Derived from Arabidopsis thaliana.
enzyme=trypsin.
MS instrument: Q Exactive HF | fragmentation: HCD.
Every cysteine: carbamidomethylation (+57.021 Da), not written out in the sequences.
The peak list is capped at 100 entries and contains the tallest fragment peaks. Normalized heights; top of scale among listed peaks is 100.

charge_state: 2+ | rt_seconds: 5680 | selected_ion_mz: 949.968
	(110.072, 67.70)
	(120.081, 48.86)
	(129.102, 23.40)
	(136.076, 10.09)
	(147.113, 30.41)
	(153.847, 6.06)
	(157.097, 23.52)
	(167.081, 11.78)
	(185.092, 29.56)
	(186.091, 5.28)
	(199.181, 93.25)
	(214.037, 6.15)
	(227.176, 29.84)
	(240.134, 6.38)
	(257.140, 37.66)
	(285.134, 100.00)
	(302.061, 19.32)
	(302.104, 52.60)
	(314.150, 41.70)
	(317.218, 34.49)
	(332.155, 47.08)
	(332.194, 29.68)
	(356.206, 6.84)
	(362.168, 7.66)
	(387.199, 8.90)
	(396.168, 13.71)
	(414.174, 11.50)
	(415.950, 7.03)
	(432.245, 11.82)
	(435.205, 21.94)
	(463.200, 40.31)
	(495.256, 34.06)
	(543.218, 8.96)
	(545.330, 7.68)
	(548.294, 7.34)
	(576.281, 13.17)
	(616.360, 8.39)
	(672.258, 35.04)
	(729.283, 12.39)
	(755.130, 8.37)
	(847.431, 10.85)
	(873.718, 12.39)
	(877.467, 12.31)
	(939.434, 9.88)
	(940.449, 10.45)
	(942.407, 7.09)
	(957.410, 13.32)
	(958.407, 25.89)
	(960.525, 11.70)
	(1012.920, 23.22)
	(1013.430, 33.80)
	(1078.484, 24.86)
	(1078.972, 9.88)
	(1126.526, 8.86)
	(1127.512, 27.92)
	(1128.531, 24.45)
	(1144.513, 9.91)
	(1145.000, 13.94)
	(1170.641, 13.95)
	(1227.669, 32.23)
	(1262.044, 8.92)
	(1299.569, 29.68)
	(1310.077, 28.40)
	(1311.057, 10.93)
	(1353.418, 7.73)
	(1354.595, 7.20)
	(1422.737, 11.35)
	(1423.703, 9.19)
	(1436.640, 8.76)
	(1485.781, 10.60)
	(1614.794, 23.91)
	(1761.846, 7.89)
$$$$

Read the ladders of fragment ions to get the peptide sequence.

With m/z 949.968 and charge 2+, the precursor has a neutral mass of 1897.921 Da.

Reading from the C-terminal end, the y series starts at water plus a proton (19.018):
y1 147.113: +128.095 = K
y3 317.218: +170.105 = a gap that could be A + V, or G + L/I
y4 432.245: +115.027 = D
y5 545.330: +113.085 = L/I
y6 616.360: +71.030 = A
y8 847.431: +231.071 = a gap that could be A + C(+57.02)
y9 960.525: +113.094 = L/I
y ion 1227.669: +267.144 = residues left unassigned
y ion 1614.794: +387.125 = residues left unassigned
y ion 1761.846: +147.052 = F
Step from the final y ion to the whole peptide (MH+): 137.08 = H

For the b series, read from the N-terminus and start from a proton (1.007):
b2 285.134: +284.127 = a gap that could be F + H
b3 414.174: +129.040 = E
b4 543.218: +129.044 = E
b5 672.258: +129.040 = E
b6 729.283: +57.025 = G
b8 939.434: +210.151 = a gap that could be L/I + P

From these steps alone: HFEEEG[gap 210.151]L[gap 231.071]ALD[gap 170.105]K. L is written for L/I.

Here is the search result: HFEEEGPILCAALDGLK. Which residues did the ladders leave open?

- PI: calculated 210.137, observed 210.151
- C(cam)A: calculated 231.068, observed 231.071
- GL: calculated 170.106, observed 170.105
Calculated mass 1897.924 Da; observed 1897.921 Da.

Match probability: 99%
Labelled peaks: y1 (147.113) | y3 (317.218) | y4 (432.245) | y5 (545.330) | y6 (616.360) | y8 (847.431) | y9 (960.525) | y11 (1170.641) | y12 (1227.669) | y14 (1485.781) | y15 (1614.794) | y16 (1761.846) | b2 (285.134) | b3 (414.174) | b4 (543.218) | b5 (672.258) | b6 (729.283) | b8 (939.434) | b12 (1354.595) | y1-H2O (129.102) | b3-H2O (396.168) | a2 (257.140) | imm(H) (110.072) | imm(F) (120.081)